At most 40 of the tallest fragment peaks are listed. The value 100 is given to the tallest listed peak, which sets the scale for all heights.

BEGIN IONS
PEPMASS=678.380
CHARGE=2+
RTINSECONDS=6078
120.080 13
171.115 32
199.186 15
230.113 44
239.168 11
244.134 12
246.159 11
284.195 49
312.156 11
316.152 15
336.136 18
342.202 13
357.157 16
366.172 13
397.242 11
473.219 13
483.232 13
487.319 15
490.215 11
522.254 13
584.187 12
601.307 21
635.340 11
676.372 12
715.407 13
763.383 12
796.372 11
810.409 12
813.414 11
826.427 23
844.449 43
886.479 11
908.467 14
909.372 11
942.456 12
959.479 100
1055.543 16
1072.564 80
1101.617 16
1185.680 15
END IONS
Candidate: VALLDENNQLVK
Est. probability: 85%
Competing matches: VALLDEQNQVVK (10%)
Calculated monoisotopic mass: 1354.7456 Da | Backbone bonds with an ion: 6 of 11 | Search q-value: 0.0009 | Precursor neutral mass: 1354.745 Da | Residues whose order the peaks leave open: V1-A2, Q9-K12
Fragment assignments (first sequence): 171.115: b_2, 284.195: b_3, 342.202: internal-LLD, 487.319: y_4, 715.407: y_6, 826.427: y_7-H2O, 844.449: y_7, 942.456: y_8-NH3, 959.479: y_8, 1055.543: y_9-NH3, 1072.564: y_9

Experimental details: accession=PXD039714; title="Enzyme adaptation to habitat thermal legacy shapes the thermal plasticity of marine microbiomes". Conditions of this sample: organism: marine sediment microbial community; material: marine sediment proteome. Digest: trypsin. Analysis was carried out on TripleTOF 5600.